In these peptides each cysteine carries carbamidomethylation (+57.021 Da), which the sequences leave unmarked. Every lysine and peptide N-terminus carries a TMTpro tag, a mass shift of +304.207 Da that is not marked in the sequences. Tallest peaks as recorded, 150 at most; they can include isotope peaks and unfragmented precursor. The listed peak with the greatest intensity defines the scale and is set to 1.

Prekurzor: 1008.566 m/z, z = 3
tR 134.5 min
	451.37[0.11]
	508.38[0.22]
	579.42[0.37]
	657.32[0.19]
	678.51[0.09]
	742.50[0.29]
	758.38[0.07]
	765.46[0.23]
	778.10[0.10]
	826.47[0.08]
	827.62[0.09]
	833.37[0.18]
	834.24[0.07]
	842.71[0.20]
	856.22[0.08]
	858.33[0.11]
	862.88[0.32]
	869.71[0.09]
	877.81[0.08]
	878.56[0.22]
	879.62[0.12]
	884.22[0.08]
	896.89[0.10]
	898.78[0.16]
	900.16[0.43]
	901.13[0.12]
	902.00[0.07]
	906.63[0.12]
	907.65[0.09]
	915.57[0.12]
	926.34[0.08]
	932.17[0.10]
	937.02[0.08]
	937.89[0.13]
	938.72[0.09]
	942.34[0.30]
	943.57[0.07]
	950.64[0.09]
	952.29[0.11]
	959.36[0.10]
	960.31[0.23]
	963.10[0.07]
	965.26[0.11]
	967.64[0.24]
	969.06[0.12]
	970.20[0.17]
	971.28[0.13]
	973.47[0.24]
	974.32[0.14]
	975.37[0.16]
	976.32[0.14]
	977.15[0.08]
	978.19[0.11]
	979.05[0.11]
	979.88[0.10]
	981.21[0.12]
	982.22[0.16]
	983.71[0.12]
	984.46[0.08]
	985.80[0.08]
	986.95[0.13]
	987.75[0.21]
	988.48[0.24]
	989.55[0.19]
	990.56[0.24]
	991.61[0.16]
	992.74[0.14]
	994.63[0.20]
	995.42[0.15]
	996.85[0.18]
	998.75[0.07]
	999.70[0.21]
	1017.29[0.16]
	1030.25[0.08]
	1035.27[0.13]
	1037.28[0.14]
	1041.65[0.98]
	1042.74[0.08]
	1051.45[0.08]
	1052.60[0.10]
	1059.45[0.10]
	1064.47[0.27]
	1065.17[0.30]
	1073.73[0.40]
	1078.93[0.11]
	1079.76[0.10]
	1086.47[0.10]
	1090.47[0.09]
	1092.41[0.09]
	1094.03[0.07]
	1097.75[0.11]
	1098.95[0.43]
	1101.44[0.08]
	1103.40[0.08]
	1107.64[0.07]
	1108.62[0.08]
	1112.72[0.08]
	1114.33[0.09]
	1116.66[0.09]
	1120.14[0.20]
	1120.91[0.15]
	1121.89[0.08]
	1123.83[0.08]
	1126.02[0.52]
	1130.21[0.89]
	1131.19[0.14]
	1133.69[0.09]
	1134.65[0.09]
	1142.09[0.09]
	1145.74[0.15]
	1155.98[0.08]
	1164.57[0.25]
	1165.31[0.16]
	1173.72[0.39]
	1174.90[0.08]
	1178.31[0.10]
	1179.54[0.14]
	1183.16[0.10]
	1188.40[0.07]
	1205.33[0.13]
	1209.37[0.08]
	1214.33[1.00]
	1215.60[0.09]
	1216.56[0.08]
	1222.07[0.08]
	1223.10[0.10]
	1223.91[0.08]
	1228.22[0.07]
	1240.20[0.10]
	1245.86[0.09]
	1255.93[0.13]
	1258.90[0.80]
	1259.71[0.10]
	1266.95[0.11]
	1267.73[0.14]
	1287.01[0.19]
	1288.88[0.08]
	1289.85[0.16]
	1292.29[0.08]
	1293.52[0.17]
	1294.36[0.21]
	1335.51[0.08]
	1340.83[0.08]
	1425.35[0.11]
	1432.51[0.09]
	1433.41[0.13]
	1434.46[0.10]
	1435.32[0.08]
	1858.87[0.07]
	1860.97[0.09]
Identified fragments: 1214.33 -> b17-H2O(2+), 1041.65 -> y17(2+), 1130.21 -> b15(2+), 1258.90 -> b18(2+), 900.16 -> b11(2+), 1073.73 -> b14(2+), 1173.72 -> b16(2+), 579.42 -> y3, 742.50 -> b8(2+), 765.46 -> y5, 878.56 -> y6, 508.38 -> y2, 842.71 -> b10(2+), 1287.01 -> y19(2+) or b19(2+), 1017.29 -> b13(2+), 879.62 -> y6 13C, 451.37 -> y1, 1223.10 -> b17(2+), 678.51 -> y4, 1340.83 -> y10
Ranked matches:
1. FKGNNQADTVDFSIISVAGK (prob. 99%)
Explained intensity: 31%; Cleavages seen: 11 of 19; Neutral mass: 3022.676 Da; Residues the ladder does not order: F1-G3, N4-D8, T9-V10, F12-S13

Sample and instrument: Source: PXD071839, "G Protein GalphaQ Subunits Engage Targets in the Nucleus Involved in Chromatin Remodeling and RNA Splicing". In terms of species, the sample is from Homo sapiens. The sample: strain: HEK293A; material: cells; extract: streptavidin pulldown of biotinylated proteins; multiplexed conditions: Galphaq(Q209L)-TurboID, Galphaq(wild type)-TurboID, TurboID-CaaX control. The digest was prepared with trypsin. Fragmentation: CID; instrument: Orbitrap Fusion. Fragment tolerance: 0.5 m/z.